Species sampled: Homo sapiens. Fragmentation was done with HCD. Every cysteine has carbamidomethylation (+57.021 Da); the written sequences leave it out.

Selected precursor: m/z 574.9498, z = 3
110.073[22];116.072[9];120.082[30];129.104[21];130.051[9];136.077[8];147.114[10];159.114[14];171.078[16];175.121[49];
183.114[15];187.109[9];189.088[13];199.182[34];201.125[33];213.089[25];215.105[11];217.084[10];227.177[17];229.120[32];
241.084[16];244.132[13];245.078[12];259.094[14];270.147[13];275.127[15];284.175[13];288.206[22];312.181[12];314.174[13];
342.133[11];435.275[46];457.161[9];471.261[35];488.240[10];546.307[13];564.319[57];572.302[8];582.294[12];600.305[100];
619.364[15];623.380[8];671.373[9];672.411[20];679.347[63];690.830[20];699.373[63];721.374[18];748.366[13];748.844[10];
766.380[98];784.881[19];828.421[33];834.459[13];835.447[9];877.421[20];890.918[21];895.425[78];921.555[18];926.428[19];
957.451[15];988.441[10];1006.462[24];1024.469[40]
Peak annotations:
175.121,y1+
288.206,y2+
435.275,y3+
564.319,y4+
679.347,y5+
766.380,y6+
895.425,y7+
1024.469,y8+
244.132,b2+
471.261,b5+
600.305,b6+
699.373,b7+
828.421,b8+
546.307,y4-H2O+
748.366,y6-H2O+
877.421,y7-H2O+
1006.462,y8-H2O+
171.078,b4-NH3++
582.294,b6-H2O+
189.088,int. ES-CO
201.125,int. EV-CO
217.084,int. ES
229.120,int. EV
241.084,int. EE-H2O
245.078,int. DE
259.094,int. EE
120.082,immonium F
Candidate peptides:
- KDGGIEVEESDEFIR (confidence 0.99)
Chemical formula: C73H115N19O29
Mass error: +9.7 ppm
Matched intensity: 64%
Protein: Stromal interaction molecule 2 (STIM2, Q9P246)